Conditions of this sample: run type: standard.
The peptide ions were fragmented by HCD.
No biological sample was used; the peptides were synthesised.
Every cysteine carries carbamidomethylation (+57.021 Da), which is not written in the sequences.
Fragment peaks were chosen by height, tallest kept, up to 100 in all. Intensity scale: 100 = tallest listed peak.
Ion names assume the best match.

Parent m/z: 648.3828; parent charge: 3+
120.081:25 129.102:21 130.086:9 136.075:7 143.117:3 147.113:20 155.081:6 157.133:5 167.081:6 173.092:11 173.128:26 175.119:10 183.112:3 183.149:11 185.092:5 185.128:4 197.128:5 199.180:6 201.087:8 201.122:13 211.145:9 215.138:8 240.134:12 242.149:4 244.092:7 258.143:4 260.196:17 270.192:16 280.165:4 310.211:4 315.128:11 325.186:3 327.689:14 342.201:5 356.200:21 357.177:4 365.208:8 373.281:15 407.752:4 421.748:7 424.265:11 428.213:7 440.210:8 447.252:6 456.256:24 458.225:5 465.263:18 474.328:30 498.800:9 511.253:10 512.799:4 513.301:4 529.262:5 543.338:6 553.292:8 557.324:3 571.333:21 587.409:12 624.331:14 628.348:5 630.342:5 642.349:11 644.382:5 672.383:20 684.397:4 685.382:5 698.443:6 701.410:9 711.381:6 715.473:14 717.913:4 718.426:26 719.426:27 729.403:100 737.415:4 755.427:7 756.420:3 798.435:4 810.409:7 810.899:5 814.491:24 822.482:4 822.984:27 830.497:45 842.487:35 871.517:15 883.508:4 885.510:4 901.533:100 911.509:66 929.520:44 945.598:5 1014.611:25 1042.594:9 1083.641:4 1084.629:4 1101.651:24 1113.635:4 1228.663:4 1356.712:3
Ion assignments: 120.081 [imm F], 129.102 [y1-18], 130.086 [y1-17], 147.113 [y1], 155.081 [int PG], 157.133 [int IA-28], 173.128 [int LS-28], 175.119 [b3-18^2+], 183.112 [int LS-18], 183.149 [int LP-28], 185.128 [int IA], 197.128 [int IT-18], 201.122 [int LS], 211.145 [int LP], 215.138 [int IT], 240.134 [int GLS-18], 242.149 [int QI], 244.092 [int DQ], 258.143 [int GLS], 260.196 [y2], 270.192 [b2], 315.128 [int ADQ], 327.689 [b6-18^2+], 356.200 [b7-18^2+], 357.177 [int DQI], 365.208 [b7^2+], 373.281 [y3], 421.748 [b8^2+], 424.265 [b4], 428.213 [int IADQ], 456.256 [b9-18^2+], 458.225 [int DQIT], 465.263 [b9^2+], 474.328 [y4], 512.799 [b10-18^2+], 513.301 [b10-18^2+ isotope], 543.338 [a5], 557.324 [b11^2+], 571.333 [b5], 587.409 [y5], 644.382 [a6], 672.383 [b6], 698.443 [y6-17], 701.410 [a7], 715.473 [y6], 729.403 [b7], 814.491 [a8], 830.497 [y7], 842.487 [b8], 885.510 [y17-17^2+], 901.533 [y8], 911.509 [b9-18], 929.520 [b9], 1014.611 [y9], 1042.594 [b10], 1083.641 [y10-18], 1084.629 [y10-17], 1101.651 [y10], 1113.635 [b11], 1228.663 [b12], 1356.712 [b13]
Proposed peptide: RLPGFTGLSIADQITLLK (confidence 99%)
Molecular formula: C89H151N23O25 | Error: +0.7 ppm | Backbone bonds with an ion: 15 of 17 | Stretches of unproven order: R1-L2, P3-G4